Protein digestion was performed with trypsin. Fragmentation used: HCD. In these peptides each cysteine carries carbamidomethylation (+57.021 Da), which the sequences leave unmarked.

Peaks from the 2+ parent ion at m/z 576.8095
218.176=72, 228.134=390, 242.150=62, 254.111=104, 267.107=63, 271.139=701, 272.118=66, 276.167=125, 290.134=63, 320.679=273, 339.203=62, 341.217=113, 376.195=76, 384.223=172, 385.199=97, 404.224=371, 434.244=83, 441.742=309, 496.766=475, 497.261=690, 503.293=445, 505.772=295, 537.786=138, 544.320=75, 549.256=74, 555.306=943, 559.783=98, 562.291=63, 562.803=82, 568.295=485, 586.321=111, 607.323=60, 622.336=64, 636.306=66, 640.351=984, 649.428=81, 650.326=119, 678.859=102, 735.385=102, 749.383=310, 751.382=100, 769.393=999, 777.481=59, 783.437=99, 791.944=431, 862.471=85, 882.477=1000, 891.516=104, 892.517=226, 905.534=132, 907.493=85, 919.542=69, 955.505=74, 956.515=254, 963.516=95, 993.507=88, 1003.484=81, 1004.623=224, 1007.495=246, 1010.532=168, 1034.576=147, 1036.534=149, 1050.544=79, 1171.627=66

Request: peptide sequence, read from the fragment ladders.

The precursor has m/z 576.8095 and charge 2+, which gives a neutral mass of 1151.604 Da.

y-ion series, C-terminus onward, starting at 19.018 (water plus a proton):
y2 276.167: +257.149 = possibly E + K, or R + T
y3 404.224: +128.057 = Q
y4 503.293: +99.069 = V
y5 640.351: +137.058 = H
y6 769.393: +129.042 = E
y7 882.477: +113.084 = L/I
y8 1010.532: +128.055 = Q
MH+ exceeds the last y ion by 142.08, corresponding to a mass that would fit A + A

b-ion series, N-terminus onward, starting at 1.007 (a proton):
b2 271.139: +270.132 = possibly N + R
b3 384.223: +113.084 = L/I
b5 650.326: +266.103 = possibly E + H

Together the steps give <gap 142.08>QLEHVQ<gap 257.149>, with each open stretch written as its mass. I and L are not distinguished.

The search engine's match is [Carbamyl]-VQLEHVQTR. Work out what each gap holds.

142.08: [Carbamyl]-V, 142.074 by calculation
257.149: TR, 257.149 by calculation
Calculated mass 1151.605 Da; observed 1151.604 Da.

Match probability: 0.99
Ion assignments:
882.477 → y7
769.393 → y6
640.351 → y5
271.139 → b2
497.261 → y8-NH3++
568.295 → prec-NH3++
496.766 → y8-H2O++
503.293 → y4
228.134 → internal-VQ
404.224 → y3
441.742 → y7++
505.772 → y8++
320.679 → y5++
384.223 → b3
1010.532 → y8
276.167 → y2
650.326 → b5
254.111 → b2-NH3
751.382 → y6-H2O
385.199 → y6++
993.507 → y8-NH3
376.195 → y6-H2O++
622.336 → y5-H2O
267.107 → internal-EH
242.150 → internal-QL